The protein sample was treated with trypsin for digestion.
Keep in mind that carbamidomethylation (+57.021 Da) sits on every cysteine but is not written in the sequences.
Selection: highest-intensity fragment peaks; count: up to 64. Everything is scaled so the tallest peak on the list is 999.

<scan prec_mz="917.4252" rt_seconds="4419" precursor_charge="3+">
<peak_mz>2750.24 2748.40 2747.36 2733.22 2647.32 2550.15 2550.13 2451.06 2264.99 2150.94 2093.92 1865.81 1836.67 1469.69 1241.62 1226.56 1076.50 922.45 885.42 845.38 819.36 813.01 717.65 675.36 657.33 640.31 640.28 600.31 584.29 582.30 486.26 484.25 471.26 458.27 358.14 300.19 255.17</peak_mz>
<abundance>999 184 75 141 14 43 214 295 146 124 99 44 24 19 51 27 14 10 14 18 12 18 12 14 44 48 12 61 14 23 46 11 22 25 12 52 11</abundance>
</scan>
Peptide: TVVWNGPMGCFEMPNFAHGTEAVAK - 0.90
Calculated mass: 2749.2451 Da
Precursor mass error: +3.2 ppm
Cleavages seen: 8 of 24
Precursor neutral mass: 2749.254 Da
Residues the ladder does not order: T1-V2, P7-M8, G9-M13, P14-H18, G19-K25
Annotation: 300.19 = b3; 358.14 = internal-EMP; 486.26 = b4; 582.30 = b5-H2O; 600.31 = b5; 640.31 = b6-NH3; 657.33 = b6; 675.36 = y7; 885.42 = b8; 1241.62 = y12; 1865.81 = y17; 2093.92 = y19; 2150.94 = y20; 2264.99 = y21; 2451.06 = y22; 2550.13 = y23; 2750.24 = p